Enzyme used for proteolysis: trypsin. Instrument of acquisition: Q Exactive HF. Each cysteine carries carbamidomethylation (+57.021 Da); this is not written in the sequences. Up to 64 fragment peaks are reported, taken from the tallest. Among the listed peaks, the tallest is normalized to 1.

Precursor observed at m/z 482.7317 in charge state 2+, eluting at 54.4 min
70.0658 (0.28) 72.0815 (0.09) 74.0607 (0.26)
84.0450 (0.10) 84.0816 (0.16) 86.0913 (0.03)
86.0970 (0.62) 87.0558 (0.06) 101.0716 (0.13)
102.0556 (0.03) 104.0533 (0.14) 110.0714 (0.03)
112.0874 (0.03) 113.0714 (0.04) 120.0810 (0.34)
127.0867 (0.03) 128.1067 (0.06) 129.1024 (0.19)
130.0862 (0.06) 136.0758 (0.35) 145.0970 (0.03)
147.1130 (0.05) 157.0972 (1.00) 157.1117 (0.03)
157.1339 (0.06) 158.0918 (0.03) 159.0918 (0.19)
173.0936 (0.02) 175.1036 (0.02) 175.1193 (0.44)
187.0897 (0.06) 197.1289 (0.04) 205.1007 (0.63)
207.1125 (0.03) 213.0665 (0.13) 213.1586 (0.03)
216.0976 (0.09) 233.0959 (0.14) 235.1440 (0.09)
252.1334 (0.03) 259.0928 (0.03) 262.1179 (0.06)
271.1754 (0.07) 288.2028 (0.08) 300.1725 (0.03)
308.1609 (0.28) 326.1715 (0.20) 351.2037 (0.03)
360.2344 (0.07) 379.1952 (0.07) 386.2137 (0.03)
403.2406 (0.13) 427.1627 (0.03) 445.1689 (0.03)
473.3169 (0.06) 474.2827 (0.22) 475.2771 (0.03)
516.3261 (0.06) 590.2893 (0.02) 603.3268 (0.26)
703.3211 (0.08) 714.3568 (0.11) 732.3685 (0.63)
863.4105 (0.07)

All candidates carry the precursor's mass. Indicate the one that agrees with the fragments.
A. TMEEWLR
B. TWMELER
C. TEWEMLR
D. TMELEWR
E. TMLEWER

TMEEWLR, option A. Totals of matched b and y ions: 7 for A, 2 for B, 3 for C, 5 for D and 4 for E.

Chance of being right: 0.99
Fragment annotation: 205.1007 (a2); 732.3685 (y5); 86.0970 (imm(L/I)); 175.1193 (y1); 603.3268 (y4); 74.0607 (a1); 474.2827 (y3); 159.0918 (imm(W)); 104.0533 (imm(M)); 233.0959 (b2); 714.3568 (y5-H2O); 84.0450 (imm(E-H2O)); 288.2028 (y2); 271.1754 (y2-NH3); 863.4105 (y6); 259.0928 (internal-EE); 102.0556 (imm(E)); 158.0918 (y1-NH3); 112.0874 (imm(R-NH3)); 300.1725 (internal-WL)